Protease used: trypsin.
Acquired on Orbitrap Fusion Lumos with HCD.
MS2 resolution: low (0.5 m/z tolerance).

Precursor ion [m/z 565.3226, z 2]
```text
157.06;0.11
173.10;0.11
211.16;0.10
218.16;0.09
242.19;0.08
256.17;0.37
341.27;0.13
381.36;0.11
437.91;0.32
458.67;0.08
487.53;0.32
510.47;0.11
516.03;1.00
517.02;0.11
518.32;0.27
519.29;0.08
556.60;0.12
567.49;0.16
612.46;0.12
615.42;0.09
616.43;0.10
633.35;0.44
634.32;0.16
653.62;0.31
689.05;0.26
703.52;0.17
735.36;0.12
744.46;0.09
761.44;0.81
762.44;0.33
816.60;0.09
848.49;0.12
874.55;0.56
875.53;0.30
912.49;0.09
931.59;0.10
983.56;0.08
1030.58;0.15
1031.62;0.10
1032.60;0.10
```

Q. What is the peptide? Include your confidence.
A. VGVIKDWNAK, probability 99%

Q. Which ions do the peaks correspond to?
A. {"b2": 157.06, "y2": 218.16, "b3": 256.17, "a4": 341.27, "y6(2+)": 381.36, "y7(2+)": 437.91, "y8(2+)": 487.53, "y9(2+)": 516.03, "y4": 518.32, "y4 iso1": 519.29, "precursor-18(2+)": 556.60, "b6": 612.46, "y5-18": 615.42, "y5": 633.35, "y5 iso1": 634.32, "y6-17": 744.46, "y6": 761.44, "y6 iso1": 762.44, "y7": 874.55, "y7 iso1": 875.53, "b8": 912.49, "b9": 983.56, "y9": 1030.58, "y9 iso1": 1031.62}